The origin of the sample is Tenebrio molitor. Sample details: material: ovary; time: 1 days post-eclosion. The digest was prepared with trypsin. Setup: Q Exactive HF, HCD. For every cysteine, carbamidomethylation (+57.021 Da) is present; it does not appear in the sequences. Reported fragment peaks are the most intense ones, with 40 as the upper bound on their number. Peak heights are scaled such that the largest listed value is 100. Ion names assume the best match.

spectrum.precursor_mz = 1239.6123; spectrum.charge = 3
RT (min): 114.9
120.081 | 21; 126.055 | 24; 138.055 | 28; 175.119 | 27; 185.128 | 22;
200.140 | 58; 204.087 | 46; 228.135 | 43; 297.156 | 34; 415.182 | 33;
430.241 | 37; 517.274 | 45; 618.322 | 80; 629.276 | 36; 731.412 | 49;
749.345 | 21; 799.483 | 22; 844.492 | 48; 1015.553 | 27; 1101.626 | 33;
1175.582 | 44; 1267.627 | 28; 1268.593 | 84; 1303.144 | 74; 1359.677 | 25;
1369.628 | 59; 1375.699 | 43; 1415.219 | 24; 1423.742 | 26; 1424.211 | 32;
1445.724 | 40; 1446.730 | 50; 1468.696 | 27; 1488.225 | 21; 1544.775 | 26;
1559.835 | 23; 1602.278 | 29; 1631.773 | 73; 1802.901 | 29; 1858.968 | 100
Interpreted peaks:
ion	m/z
y1	175.119
y7	799.483
y9	1015.553
y10	1175.582
y12	1375.699
y13	1446.730
y14	1559.835
y17	1802.901
y24++	1267.627
y25++	1303.144
y26++	1359.677
y28++	1488.225
y29++	1544.775
y30++	1602.278
b2	185.128
b4	415.182
b6	629.276
y27-NH3++	1415.219
VGA internal	228.135
Best candidate: LADDVDLEQIAAETHGHVGADLASLCSEAALQQIR
Reliability: 99%
Alternative assignments: none
Molecular formula: C156H254N46O57S
Calculated monoisotopic mass: 3715.8112 Da
Explained intensity: 39%
Backbone bonds with an ion: 16 of 34
Neutral mass: 3715.815 Da
Order taken from the database: L1-A2, E8-Q9, A12-V18, G19-D21, S24-L25, S27-E28, A29-I34